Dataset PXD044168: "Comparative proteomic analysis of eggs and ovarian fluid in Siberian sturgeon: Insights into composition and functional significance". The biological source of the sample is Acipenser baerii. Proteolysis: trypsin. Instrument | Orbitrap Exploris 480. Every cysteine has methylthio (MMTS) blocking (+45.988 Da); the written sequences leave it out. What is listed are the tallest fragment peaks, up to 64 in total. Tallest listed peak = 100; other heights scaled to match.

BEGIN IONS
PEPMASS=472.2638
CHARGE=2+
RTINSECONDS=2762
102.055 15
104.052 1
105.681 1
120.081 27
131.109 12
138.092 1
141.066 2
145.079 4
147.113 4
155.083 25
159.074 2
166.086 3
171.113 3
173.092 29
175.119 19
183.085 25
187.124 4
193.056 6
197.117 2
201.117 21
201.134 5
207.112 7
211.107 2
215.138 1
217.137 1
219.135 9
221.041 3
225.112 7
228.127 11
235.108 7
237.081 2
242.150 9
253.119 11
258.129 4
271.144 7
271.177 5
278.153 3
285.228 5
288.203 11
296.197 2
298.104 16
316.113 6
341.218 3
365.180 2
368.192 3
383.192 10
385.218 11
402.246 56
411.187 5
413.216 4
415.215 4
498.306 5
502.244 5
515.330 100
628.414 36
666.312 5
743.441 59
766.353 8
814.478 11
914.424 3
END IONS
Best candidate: EADLLNLR [almost certain, 99%]
Formula: C40H70N12O14 | Error: -0.4 ppm | Matched intensity: 58% | Residues whose order the peaks leave open: none
Fragment assignments: 102.055 (a1), 173.092 (a2), 175.119 (y1), 271.177 (y2-NH3), 288.203 (y2), 298.104 (b3-H2O), 316.113 (b3), 341.218 (LLN internal), 385.218 (y3-NH3), 402.246 (y3), 411.187 (b4-H2O), 498.306 (y4-NH3), 515.330 (y4), 628.414 (y5), 743.441 (y6), 814.478 (y7)